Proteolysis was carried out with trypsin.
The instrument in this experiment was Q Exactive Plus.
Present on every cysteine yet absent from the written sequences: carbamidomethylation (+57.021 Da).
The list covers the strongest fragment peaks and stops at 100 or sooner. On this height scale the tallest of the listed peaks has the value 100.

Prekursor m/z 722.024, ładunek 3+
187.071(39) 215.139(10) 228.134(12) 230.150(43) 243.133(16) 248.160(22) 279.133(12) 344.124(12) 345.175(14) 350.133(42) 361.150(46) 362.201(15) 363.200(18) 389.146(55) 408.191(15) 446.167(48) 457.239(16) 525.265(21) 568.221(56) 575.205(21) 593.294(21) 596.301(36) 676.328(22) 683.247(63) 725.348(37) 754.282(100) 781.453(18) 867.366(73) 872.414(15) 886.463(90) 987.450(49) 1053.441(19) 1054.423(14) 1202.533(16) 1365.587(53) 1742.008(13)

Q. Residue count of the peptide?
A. Residues: 18.

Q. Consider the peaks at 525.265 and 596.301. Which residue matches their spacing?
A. Spacing 71.036 -> alanine (A), residue mass 71.037.

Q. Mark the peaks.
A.
248.16 y2 +TK
362.20 y3 +N
525.27 y4 +Y
596.30 y5 +A
725.35 y6 +E
872.41 y7 +F
987.45 y8 +D
1202.53 y10 +SQ
1365.59 y11 +Y
230.15 b2 +TK
345.18 y3-NH3
781.45 b7-H2O
457.24 int(NDKV)

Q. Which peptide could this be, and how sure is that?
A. TKLNDKVYSQDFEAYNTK
Assignment confidence: near certain, 99%

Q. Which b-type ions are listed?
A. b2.